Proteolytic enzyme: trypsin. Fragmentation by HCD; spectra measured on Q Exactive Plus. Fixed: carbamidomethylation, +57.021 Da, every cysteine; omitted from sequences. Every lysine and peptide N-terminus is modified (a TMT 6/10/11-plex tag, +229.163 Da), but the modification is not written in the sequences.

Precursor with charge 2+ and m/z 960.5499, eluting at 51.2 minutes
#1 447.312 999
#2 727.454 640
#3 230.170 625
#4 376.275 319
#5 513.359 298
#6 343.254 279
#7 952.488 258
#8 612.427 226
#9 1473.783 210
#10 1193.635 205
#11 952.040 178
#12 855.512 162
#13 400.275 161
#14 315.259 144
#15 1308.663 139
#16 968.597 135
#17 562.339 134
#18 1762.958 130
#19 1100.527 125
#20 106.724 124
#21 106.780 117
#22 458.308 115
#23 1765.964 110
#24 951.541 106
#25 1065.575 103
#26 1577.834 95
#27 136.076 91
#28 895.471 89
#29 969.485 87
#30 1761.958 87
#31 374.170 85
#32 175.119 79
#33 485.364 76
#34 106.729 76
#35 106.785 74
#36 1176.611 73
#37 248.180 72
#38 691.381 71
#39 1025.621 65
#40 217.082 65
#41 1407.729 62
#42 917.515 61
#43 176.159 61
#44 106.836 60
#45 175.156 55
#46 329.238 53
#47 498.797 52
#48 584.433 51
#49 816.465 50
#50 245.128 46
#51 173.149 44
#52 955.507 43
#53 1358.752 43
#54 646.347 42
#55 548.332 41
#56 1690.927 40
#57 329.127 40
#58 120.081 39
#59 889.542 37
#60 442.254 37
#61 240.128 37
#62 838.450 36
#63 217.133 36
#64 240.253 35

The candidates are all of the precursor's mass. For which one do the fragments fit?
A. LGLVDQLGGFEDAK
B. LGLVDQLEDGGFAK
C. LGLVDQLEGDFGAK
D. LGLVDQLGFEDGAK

Answer A: LGLVDQLGGFEDAK. Matches (b and y ions) = 22 for A, 16 for B, 16 for C and 18 for D.

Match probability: 99%
Ions assigned: 120.081 F immonium; 230.170 intact tag; 315.259 a1; 343.254 b1; 376.275 y1; 400.275 b2; 447.312 y2; 485.364 a3; 513.359 b3; 562.339 y3; 584.433 a4; 612.427 b4; 691.381 y4; 727.454 b5; 838.450 y5; 855.512 b6; 895.471 y6; 951.541 precursor-H2O^2+; 952.040 precursor-NH3^2+; 952.488 y7; 968.597 b7; 1025.621 b8; 1065.575 y8; 1176.611 y9-NH3; 1193.635 y9; 1308.663 y10; 1358.752 b11; 1407.729 y11; 1473.783 b12; 1577.834 y13